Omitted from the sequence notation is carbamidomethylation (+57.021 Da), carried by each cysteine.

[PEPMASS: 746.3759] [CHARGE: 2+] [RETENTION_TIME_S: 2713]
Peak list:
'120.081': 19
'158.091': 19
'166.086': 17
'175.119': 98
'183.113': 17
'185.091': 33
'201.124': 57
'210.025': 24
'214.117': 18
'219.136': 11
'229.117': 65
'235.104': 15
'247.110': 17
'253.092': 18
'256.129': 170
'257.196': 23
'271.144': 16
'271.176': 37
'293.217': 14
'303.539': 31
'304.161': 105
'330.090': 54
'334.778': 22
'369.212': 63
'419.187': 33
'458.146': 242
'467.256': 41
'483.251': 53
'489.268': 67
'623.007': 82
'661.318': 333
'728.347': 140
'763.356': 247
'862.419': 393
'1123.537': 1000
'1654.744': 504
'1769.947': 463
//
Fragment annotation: imm(F) = 120.081; y1-NH3 = 158.091; y1 = 175.119; internal VT-H2O = 183.113; b2 = 185.091; internal VT = 201.124; b3 = 256.129; y2 = 304.161; b4 = 369.212; y3 = 419.187; b5 = 483.251; y6 = 763.356; y7 = 862.419; y9 = 1123.537
Best hit: [Formyl]-GVAINFVTKDDER
How sure: fairly high, 85%
Next best: none
Modified residues: formylation on the N-terminus
Formula: C64H102N18O23
Backbone bonds with an ion: 9 of 12
Source protein: RNA helicase (CHLRE_06g298650v5, A0A2K3DQS2)
Taxon: Chlamydomonas reinhardtii
Measured neutral mass: 1490.737 Da
Order not fixed by the main ion series: G1-V2, T8-D10

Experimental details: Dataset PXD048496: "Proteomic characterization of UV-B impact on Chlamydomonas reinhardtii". This one is from Chlamydomonas reinhardtii. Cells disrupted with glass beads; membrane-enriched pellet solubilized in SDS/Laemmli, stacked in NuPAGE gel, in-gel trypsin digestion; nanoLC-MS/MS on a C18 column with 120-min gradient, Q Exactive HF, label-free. Experimental condition: material: cells, membrane-enriched pellet; treatment: control (UV-B blocked); time: 16 h; medium: High Salt Medium. Cleavage enzyme: trypsin. These spectra were measured on Q Exactive HF.